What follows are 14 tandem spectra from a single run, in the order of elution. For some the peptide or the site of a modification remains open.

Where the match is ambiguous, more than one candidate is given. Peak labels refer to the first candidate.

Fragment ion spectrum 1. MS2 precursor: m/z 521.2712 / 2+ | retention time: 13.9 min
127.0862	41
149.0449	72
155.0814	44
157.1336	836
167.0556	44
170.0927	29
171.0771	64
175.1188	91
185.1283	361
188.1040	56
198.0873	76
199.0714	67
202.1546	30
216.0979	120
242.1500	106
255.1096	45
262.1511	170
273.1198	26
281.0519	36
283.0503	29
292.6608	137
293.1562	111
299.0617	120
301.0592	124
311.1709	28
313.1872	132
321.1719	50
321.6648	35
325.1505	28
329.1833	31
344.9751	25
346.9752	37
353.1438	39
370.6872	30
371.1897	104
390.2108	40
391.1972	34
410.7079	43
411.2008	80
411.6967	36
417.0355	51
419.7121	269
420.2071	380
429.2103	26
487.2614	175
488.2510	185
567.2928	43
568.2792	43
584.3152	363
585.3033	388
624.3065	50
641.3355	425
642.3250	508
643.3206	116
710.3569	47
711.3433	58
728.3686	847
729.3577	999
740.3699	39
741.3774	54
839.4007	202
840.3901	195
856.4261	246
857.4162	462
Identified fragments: y(1) +R = 175.1188, y(2) +S = 262.1511, y(3) +Q(+0.98) = 391.1972, y(4) +P = 488.2510, y(5) +P = 585.3033, y(5)++ = 293.1562, y(6) +G = 642.3250, y(6)++ = 321.6648, y(7) +S = 729.3577, y(8) +Q = 857.4162, y(8)++ = 429.2103, b(2) +AL = 185.1283, b(3) +Q = 313.1872, y(5)-H2O = 567.2928, y(5)-NH3 = 568.2792, y(6)-H2O = 624.3065, y(7)-H2O = 711.3433, y(8)-H2O = 839.4007, y(8)-NH3 = 840.3901, y(8)-H2O++ = 420.2071, a(2) = 157.1336, int GP-CO = 127.0862, int GP = 155.0814, int QS-CO = 188.1040, int QS-H2O = 198.0873, int QS = 216.0979, int LQ = 242.1500, int QSG-H2O = 255.1096, int QSG = 273.1198, int LQS-H2O = 311.1709, int LQS = 329.1833
Top candidate: ALQSGPPQ(+0.98)SR - 95%

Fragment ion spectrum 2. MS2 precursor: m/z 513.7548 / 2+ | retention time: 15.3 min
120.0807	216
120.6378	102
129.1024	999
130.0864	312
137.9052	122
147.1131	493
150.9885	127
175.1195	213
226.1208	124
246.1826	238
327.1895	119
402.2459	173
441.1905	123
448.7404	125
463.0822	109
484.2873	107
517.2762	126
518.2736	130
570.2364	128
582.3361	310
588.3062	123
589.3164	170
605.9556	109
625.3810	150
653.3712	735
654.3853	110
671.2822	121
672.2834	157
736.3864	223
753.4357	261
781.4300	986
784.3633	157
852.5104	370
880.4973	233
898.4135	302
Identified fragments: y(1) +R = 175.1195, y(3) +YC = 441.1905, y(4) +E = 570.2364, y(5) +T = 671.2822, y(6) +I = 784.3633, y(7) +N = 898.4135, b(2)-NH3 = 226.1208
Top candidate: KNITEYCR - 90%

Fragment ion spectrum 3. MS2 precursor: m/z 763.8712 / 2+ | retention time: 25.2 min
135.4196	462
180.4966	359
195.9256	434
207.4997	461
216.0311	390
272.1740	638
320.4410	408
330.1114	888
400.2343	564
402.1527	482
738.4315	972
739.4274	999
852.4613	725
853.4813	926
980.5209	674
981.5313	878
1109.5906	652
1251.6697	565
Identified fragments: y(2) +PR = 272.1740, y(3) +Q = 400.2343, y(6) +PLQ = 738.4315, y(8) +QN = 980.5209, b(3)-H2O = 330.1114
Top candidate: EM(+15.99)AAQQNPLQQPR - 90%

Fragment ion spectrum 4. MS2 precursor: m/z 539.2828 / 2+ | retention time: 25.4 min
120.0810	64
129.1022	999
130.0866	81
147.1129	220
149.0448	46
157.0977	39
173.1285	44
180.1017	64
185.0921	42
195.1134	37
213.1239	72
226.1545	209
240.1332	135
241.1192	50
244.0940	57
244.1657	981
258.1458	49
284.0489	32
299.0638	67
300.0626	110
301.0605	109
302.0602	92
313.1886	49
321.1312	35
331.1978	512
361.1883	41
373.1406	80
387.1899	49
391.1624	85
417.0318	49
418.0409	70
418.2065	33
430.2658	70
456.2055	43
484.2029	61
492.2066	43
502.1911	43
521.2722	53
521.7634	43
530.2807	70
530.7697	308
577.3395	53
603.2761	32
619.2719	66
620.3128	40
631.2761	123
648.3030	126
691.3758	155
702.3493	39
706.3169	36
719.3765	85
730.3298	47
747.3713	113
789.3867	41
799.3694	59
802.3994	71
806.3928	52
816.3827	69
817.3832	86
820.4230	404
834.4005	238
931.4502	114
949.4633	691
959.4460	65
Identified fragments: y(1) +K = 147.1129, y(2) +P = 244.1657, y(3) +S = 331.1978, y(4) +V = 430.2658, y(5) +F = 577.3395, y(6) +N = 691.3758, y(7) +E = 820.4230, y(8) +E = 949.4633, b(2) +KE = 258.1458, b(3) +E = 387.1899, b(5) +NF = 648.3030, b(6) +V = 747.3713, b(7) +S = 834.4005, b(8) +P = 931.4502, y(1)-H2O = 129.1022, y(1)-NH3 = 130.0866, y(2)-H2O = 226.1545, y(3)-H2O = 313.1886, y(7)-H2O = 802.3994, b(2)-H2O = 240.1332, b(2)-NH3 = 241.1192, b(4)-NH3 = 484.2029, b(5)-NH3 = 631.2761, b(6)-NH3 = 730.3298, b(7)-H2O = 816.3827, b(7)-NH3 = 817.3832, a(6) = 719.3765, p-H2O++ = 530.2807, p-NH3++ = 530.7697, int SP-CO = 157.0977, int SP = 185.0921, int EN = 244.0940, int NFV = 361.1883, int ENF = 391.1624, imm F = 120.0810
Top candidate: KEENFVSPK - 99%

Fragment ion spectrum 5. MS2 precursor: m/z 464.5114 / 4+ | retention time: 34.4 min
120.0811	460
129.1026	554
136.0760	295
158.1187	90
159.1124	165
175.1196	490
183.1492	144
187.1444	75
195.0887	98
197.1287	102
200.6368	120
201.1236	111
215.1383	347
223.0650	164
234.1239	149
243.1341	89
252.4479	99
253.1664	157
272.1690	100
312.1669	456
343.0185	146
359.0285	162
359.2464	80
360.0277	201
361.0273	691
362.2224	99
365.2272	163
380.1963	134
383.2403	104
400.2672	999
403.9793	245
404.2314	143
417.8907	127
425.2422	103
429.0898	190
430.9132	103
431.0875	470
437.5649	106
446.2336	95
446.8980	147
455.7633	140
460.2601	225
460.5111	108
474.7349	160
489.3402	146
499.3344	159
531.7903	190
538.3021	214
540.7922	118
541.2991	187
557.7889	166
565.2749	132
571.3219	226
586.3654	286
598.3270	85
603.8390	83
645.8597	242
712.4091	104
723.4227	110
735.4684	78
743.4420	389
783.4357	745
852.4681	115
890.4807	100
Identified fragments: y(1) +R = 175.1196, y(3) +PK = 400.2672, y(3)++ = 200.6368, y(4) +V = 499.3344, y(5) +S = 586.3654, y(6) +H = 723.4227, y(6)++ = 362.2224, y(7) +E = 852.4681, y(9)++ +EV = 540.7922, y(11)++ +PI = 645.8597, y(11)+++ = 430.9132, y(14)+++ +HGK = 538.3021, y(14)++++ = 403.9793, b(2) +EL = 243.1341, b(3) +H = 380.1963, y(3)-NH3 = 383.2403, y(9)-H2O++ = 531.7903, b(10)-H2O++ = 557.7889, a(2) = 215.1383, p-NH3++++ = 460.2601, y(14)++++ isotope = 404.2314, p-NH3++++ isotope = 460.5111
Top candidate: ELHGKPIEVEHSVPKR - 99%

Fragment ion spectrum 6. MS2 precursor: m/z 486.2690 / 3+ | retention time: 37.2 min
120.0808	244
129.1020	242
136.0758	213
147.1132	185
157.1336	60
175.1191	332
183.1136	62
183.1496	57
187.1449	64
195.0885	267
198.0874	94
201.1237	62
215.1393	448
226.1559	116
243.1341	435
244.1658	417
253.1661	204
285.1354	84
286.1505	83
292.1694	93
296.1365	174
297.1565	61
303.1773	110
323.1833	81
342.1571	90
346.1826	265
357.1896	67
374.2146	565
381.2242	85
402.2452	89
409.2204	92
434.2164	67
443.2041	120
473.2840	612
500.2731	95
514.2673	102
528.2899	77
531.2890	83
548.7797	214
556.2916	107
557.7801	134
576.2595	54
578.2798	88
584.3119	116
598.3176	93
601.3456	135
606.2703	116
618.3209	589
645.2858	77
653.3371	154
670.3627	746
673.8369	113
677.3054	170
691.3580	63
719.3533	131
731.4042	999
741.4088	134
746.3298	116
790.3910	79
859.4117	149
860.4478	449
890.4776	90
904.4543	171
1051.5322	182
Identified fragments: y(1) +K = 147.1132, y(2) +P = 244.1658, b(2) +HG = 195.0885, b(3) +K = 323.1833, b(7)++ = 381.2242, b(8) +E = 890.4776, b(9)++ +H = 514.2673, b(10)++ +S = 557.7801, y(1)-H2O = 129.1020, y(2)-H2O = 226.1559, b(10)-H2O++ = 548.7797, b(11)-H2O++ = 598.3176
Top candidate: HGKPIEVEHSVPK - 80%

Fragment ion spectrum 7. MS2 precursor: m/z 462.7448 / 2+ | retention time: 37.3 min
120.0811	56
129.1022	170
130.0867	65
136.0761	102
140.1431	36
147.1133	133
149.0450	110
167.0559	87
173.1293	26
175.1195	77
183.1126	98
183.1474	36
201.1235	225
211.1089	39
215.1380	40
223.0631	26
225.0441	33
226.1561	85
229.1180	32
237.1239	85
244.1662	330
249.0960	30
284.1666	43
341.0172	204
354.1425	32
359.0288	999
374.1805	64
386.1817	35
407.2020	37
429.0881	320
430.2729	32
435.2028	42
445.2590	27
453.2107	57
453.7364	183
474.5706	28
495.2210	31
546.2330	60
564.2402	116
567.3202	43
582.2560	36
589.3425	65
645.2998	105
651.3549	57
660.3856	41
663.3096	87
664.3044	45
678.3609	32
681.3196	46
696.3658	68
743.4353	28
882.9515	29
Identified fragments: y(1) +K = 147.1133, y(2) +P = 244.1662, y(4) +SV = 430.2729, y(5) +H = 567.3202, y(5)++ = 284.1666, y(6) +E = 696.3658, b(2) +EV = 229.1180, b(4) +EH = 495.2210, b(5) +S = 582.2560, b(6) +V = 681.3196, y(1)-H2O = 129.1022, y(1)-NH3 = 130.0867, y(2)-H2O = 226.1561, y(6)-H2O = 678.3609, b(2)-H2O = 211.1089, b(5)-H2O = 564.2402, b(6)-H2O = 663.3096, a(2) = 201.1235, p-H2O++ = 453.7364, int EHS = 354.1425, int VEHS = 453.2107
Top candidate: EVEHSVPK - 99%

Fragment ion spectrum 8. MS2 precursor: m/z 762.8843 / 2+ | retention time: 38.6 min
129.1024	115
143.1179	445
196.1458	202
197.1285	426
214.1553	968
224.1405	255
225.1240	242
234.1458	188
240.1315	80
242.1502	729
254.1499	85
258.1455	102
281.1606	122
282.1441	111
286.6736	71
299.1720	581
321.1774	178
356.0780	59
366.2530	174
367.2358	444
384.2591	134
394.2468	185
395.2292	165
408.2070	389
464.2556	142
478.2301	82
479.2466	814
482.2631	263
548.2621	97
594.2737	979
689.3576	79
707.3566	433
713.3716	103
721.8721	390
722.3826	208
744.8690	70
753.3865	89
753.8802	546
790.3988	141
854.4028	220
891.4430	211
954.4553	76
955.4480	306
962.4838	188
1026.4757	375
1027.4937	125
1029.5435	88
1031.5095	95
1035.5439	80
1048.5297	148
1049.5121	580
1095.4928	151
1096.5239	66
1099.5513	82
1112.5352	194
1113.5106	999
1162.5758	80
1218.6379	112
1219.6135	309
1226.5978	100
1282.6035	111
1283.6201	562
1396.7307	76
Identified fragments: y(2) +SK = 234.1458, y(3) +S = 321.1774, y(4) +S = 408.2070, y(5) +A = 479.2466, y(6) +N(+0.98) = 594.2737, y(7) +L = 707.3566, y(8) +M(+15.99) = 854.4028, y(9) +T = 955.4480, y(9)++ = 478.2301, y(10) +A = 1026.4757, y(11) +S = 1113.5106, y(12) +I = 1226.5978, y(13) +G = 1283.6201, b(2) +QL = 242.1502, b(3) +G = 299.1720, y(1)-H2O = 129.1024, y(7)-H2O = 689.3576, y(8)-CH4SO = 790.3988, y(9)-CH4SO = 891.4430, y(10)-CH4SO = 962.4838, y(11)-CH4SO = 1049.5121, y(11)-H2O = 1095.4928, y(11)-H2O++ = 548.2621, y(13)-CH4SO = 1219.6135, b(2)-H2O = 224.1405, b(2)-NH3 = 225.1240, b(3)-H2O = 281.1606, b(3)-NH3 = 282.1441, b(4)-H2O = 394.2468, b(4)-NH3 = 395.2292, b(5)-NH3 = 482.2631, b(11)-H2O = 1099.5513, a(2) = 214.1553, p-H2O++ = 753.8802, int GIS = 258.1455
Top candidate: QLGISATM(+15.99)LN(+0.98)ASSSK - 99%

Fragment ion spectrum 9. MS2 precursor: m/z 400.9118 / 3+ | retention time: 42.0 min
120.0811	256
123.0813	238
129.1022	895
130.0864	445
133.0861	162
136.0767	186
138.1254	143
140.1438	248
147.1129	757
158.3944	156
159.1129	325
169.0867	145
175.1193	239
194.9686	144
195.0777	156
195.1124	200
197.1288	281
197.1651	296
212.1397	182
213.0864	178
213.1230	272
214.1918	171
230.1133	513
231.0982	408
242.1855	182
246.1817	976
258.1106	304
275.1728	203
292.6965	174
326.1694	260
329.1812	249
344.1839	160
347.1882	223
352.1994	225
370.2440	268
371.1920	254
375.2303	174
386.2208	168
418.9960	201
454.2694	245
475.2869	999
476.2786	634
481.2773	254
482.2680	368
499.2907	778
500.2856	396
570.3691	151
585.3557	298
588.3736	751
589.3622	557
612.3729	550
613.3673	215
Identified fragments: y(1) +K = 147.1129, y(2) +V = 246.1817, y(3) +Q(+0.98) = 375.2303, y(4) +T = 476.2786, y(5) +L = 589.3622, b(2) +KI = 242.1855, b(3) +Q = 370.2440, b(4) +E = 499.2907, b(5) +I = 612.3729, y(1)-H2O = 129.1022, y(1)-NH3 = 130.0864, b(4)-H2O = 481.2773, b(4)-NH3 = 482.2680, a(2) = 214.1918, int LTQ(+0.98)-H2O = 326.1694, int LTQ(+0.98) = 344.1839, int IQE = 371.1920
Top candidate: KIQEILTQ(+0.98)VK - 90%; alternatively KIQEILTQVK at M+1 - 5%
Deamidation and a 13C precursor both add about 1 Da.

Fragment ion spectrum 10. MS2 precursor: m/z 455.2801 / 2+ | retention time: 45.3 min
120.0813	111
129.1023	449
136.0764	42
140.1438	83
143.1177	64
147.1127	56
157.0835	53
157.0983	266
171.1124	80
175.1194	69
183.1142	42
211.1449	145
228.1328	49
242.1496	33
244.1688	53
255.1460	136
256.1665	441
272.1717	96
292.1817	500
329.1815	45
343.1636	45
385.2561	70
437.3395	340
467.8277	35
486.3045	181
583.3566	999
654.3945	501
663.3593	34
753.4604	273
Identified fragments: y(1) +R = 175.1194, y(2) +P = 272.1717, y(3) +L = 385.2561, y(4) +T = 486.3045, y(5) +P = 583.3566, y(5)++ = 292.1817, y(6) +A = 654.3945, y(7) +V = 753.4604, b(2) +GV = 157.0983, b(3) +V = 256.1665, y(2)-NH3 = 255.1460, a(2) = 129.1023, int VA-CO = 143.1177, int VA = 171.1124, int LP = 211.1449
Top candidate: GVVAPTLPR - 99%

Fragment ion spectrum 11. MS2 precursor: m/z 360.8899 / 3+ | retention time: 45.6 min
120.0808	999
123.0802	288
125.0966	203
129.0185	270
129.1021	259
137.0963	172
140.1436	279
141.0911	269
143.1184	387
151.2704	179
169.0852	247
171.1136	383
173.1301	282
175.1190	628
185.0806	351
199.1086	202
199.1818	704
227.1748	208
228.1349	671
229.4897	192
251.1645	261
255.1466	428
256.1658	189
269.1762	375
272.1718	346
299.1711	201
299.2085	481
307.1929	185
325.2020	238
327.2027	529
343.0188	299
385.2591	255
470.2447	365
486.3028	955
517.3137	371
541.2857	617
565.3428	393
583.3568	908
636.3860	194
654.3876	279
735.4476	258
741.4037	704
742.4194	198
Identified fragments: y(1) +R = 175.1190, y(2) +P = 272.1718, y(3) +L = 385.2591, y(4) +T = 486.3028, y(5) +P = 583.3568, y(6) +A = 654.3876, b(2) +VA = 171.1136, b(3) +G = 228.1349, b(4) +V = 327.2027, y(2)-NH3 = 255.1466, y(5)-H2O = 565.3428, y(6)-H2O = 636.3860, y(7)-H2O = 735.4476, a(2) = 143.1184, a(4) = 299.2085, int PT = 199.1086, int GVV = 256.1658
Top candidate: VAGVVAPTLPR at M+1 - 99%

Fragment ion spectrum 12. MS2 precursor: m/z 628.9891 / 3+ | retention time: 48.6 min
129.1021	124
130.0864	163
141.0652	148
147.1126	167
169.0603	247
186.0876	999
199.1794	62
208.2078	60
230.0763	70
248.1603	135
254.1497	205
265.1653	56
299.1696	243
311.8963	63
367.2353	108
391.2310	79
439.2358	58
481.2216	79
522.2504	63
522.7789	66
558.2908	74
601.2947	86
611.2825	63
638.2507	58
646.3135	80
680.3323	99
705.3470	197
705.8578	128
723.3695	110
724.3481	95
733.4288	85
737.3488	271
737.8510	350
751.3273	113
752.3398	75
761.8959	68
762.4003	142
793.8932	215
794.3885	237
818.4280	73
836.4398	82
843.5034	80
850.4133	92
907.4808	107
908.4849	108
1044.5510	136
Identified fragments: y(1) +K = 147.1126, y(2) +T = 248.1603, y(6) = 723.3695, y(8) +AI = 907.4808, y(9) +H = 1044.5510, y(9)++ = 522.7789, y(10)++ +A = 558.2908, y(12)++ +N(+0.98)E = 680.3323, y(13)++ +N = 737.3488, y(14)++ +L = 793.8932, b(2) +AN = 186.0876, b(3) +L = 299.1696, y(1)-H2O = 129.1021, y(1)-NH3 = 130.0864, y(14)-CH4SO++ = 761.8959, b(2)-NH3 = 169.0603, b(9)-NH3++ = 481.2216, int NN(+0.98) = 230.0763, y(13)++ isotope = 737.8510, y(14)++ isotope = 794.3885, y(8) isotope = 908.4849
Top candidate: ANLLNN(+0.98)EAHAITM(+15.99)QVTK - 85%; alternatively ANLLN(+0.98)NEAHAITM(+15.99)QVTK - 10%
The doubt is over which residue is modified.

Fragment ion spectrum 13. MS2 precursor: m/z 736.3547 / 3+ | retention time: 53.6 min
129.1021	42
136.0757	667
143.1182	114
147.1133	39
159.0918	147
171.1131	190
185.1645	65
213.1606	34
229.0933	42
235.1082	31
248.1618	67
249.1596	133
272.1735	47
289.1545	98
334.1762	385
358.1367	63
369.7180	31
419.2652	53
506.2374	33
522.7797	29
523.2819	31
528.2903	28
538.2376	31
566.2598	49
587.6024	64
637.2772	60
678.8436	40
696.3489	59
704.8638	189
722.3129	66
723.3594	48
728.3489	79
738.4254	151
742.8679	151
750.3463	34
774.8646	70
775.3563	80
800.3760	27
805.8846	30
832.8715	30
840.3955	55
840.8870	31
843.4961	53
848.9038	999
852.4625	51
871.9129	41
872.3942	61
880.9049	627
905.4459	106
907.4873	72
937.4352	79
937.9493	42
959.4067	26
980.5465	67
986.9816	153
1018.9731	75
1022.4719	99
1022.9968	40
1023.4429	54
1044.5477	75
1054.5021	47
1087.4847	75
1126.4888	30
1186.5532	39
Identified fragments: y(2) +PR = 272.1735, y(4) +QQ = 528.2903, y(6) +PL = 738.4254, y(6)++ = 369.7180, y(7) +N = 852.4625, y(13)++ = 774.8646, y(15)++ +PD = 880.9049, y(16)++ +I = 937.4352, y(17)++ +Y = 1018.9731, y(18)++ +A = 1054.5021, b(2) +VA = 171.1131, b(3) +Y = 334.1762, y(13)-CH4SO++ = 742.8679, y(15)-CH4SO++ = 848.9038, y(15)-H2O++ = 871.9129, y(15)-NH3++ = 872.3942, y(16)-CH4SO++ = 905.4459, y(17)-CH4SO++ = 986.9816, a(2) = 143.1182, int AY = 235.1082, imm Y = 136.0757
Top candidate: VAYIPDEM(+15.99)AAQQNPLQQPR with a sodium ion in place of a proton (+21.982 Da) (unlocalised) - 90%

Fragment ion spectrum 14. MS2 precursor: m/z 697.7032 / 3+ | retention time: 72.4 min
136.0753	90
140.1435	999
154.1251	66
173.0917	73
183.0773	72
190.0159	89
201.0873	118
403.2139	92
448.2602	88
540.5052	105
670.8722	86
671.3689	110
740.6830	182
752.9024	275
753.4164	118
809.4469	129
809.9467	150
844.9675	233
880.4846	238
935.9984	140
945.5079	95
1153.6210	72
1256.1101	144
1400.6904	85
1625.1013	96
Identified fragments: y(12)++ = 752.9024, y(13)++ +I = 809.4469, y(16)++ +NGT = 945.5079, y(13)++ isotope = 809.9467
Top candidate: SLNGTIENLKEELKSMQR at M+1 - 55%

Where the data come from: Sampled organism(s): Homo sapiens. The study asks how the TGFβ-induced circular RNA circITGB6 promotes epithelial-mesenchymal transition and metastasis. Sample details: strain: A549; material: cell lysate pull-down eluate. The proteins were cleaved with trypsin. Peptides were fragmented with HCD and the spectra were recorded on Q Exactive.